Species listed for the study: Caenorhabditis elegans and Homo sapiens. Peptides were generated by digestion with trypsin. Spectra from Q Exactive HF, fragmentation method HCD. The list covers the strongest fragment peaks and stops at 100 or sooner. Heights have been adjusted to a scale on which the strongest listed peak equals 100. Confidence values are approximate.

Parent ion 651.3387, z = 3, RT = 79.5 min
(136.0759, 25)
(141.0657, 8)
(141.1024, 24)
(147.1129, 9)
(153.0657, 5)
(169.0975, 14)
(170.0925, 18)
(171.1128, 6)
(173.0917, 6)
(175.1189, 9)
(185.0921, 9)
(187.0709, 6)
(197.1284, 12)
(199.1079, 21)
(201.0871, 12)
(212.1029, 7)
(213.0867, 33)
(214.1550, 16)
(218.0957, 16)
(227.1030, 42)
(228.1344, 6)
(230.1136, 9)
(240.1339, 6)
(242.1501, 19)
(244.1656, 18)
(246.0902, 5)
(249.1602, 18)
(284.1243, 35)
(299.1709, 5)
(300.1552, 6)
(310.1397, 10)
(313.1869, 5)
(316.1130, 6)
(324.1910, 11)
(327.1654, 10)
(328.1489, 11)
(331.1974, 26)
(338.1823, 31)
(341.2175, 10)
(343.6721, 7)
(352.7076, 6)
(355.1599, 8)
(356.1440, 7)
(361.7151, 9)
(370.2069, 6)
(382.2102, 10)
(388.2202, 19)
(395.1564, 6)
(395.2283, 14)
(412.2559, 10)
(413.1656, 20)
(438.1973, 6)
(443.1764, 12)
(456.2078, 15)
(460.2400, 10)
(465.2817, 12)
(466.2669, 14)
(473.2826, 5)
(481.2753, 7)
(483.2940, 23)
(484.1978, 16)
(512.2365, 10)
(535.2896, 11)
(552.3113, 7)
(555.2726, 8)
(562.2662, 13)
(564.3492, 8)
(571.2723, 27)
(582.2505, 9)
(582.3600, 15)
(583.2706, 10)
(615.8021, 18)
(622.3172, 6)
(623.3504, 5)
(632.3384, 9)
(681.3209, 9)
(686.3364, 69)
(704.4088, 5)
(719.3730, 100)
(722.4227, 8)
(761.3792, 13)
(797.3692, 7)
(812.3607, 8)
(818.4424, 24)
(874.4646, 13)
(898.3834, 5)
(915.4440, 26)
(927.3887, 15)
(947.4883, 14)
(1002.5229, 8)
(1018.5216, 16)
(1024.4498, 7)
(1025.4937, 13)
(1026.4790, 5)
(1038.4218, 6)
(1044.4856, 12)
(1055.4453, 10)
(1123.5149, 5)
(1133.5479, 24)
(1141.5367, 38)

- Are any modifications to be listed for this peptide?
  No, there is none to report.

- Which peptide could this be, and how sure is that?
  QIVAAVASAPETQPEESPK
Estimated probability: 0.99
Other possibilities: none found

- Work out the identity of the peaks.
  y1+ at 147.1129, int ASA-H2O at 212.1029, a2+ at 214.1550, int ASA at 230.1136, b2+ at 242.1501, y2+ at 244.1656, int PET-H2O at 310.1397, y3-H2O+ at 313.1869, b3-NH3+ at 324.1910, int TQP at 327.1654, int PET at 328.1489, y3+ at 331.1974, b3+ at 341.2175, y6++ at 343.6721, int QPE at 355.1599, int PEE at 356.1440, b4-NH3+ at 395.2283, b4+ at 412.2559, int PEES at 443.1764, int PETQ at 456.2078, y4+ at 460.2400, b5-H2O+ at 465.2817, b5-NH3+ at 466.2669, b5+ at 483.2940, y10-H2O++ at 562.2662, b6-H2O+ at 564.3492, y10++ at 571.2723, b6+ at 582.3600, y6+ at 686.3364, b8-H2O+ at 722.4227, y7-NH3+ at 797.3692, y8+ at 915.4440, y9-H2O+ at 1026.4790, y9+ at 1044.4856, y10+ at 1141.5367
Probable second peptide in the scan: EAVQLESLEQR (2+), giving y1+ at 175.1189, b2+ at 201.0871, b3+ at 300.1552, y5+ at 632.3384, y6+ at 761.3792, y7+ at 874.4646, y8+ at 1002.5229